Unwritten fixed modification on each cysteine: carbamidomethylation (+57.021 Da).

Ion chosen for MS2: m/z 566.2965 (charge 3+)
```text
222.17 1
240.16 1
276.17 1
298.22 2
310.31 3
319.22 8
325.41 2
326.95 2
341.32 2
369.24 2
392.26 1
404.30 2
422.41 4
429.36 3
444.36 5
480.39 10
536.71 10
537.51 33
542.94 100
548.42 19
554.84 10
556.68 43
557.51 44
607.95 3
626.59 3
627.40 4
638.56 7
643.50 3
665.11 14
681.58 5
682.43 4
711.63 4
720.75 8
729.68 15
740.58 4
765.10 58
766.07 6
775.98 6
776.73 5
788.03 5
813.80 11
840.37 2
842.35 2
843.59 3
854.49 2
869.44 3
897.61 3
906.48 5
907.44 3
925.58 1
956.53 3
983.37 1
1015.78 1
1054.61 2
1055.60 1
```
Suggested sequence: APAEEEKVAEKAPAEK (secure, 99%)
Modified residues: none; Molecular formula: C73H121N19O27; Calculated mass: 1695.8679 Da; Precursor mass error: -0.2 ppm; Share of listed intensity explained: 49%; Bonds covered: 9 of 15; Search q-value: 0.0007
Labelled peaks:
| m/z | ion |
|---|---|
| 369.24 | b4 |
| 422.41 | y8++ |
| 444.36 | y4 |
| 480.39 | b5-H2O |
| 536.71 | y15-H2O+++ |
| 542.94 | y15+++ |
| 643.50 | y6 |
| 665.11 | y12++ |
| 711.63 | b14++ |
| 729.68 | y13++ |
| 765.10 | y14++ |
| 775.98 | b15++ |
| 813.80 | y15++ |
| 843.59 | y8 |
| 854.49 | b8 |

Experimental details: The biological material was derived from Arabidopsis thaliana. Proteolysis was carried out with trypsin. Spectra from LTQ Orbitrap Velos. Fragment m/z values are accurate only to about 0.5.